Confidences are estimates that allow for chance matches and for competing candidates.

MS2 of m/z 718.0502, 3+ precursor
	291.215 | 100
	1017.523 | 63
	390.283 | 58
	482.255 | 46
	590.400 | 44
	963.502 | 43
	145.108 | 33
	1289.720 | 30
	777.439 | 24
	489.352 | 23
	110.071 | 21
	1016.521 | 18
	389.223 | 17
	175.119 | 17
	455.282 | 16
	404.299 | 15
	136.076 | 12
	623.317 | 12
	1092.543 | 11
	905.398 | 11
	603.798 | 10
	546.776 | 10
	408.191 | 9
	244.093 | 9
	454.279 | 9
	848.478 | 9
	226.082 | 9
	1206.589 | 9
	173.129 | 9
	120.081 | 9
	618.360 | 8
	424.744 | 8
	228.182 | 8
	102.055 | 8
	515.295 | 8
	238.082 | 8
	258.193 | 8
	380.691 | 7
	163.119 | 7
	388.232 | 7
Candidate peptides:
#1 [iTRAQ4plex]-RVTFEADENENITVVK[iTRAQ4plex] - secure
PTMs: an iTRAQ 4-plex tag on the N-terminus and an iTRAQ 4-plex tag on K16
Molecular formula: C88[13C]6H154N24[15N]2O31
Monoisotopic mass: 2151.1415 Da
Protein match: MICOS complex subunit Mic19 (Chchd3, Q9CRB9)
Position in protein: 9-24
Assigned peaks: immonium E = 102.055; immonium F = 120.081; whole tag = 145.108; int(EN-H2O) = 226.082; int(EN) = 244.093; y1 = 291.215; b5²⁺ = 389.223; y2 = 390.283; b6²⁺ = 424.744; b7²⁺ = 482.255; y3 = 489.352; b8²⁺ = 546.776; y4 = 590.400; b9²⁺ = 603.798; b5 = 777.439; b6 = 848.478; b7 = 963.502; b8 = 1092.543; b9 = 1206.589

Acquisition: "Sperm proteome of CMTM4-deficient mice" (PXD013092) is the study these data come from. The sample was taken from Mus musculus. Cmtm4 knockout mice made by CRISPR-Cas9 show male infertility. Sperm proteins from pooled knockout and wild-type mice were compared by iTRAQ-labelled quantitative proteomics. Experimental condition: material: sperm; itraq mix: Cmtm4 knockout and wild type. Protease for the digest: trypsin. These spectra were measured on Q Exactive.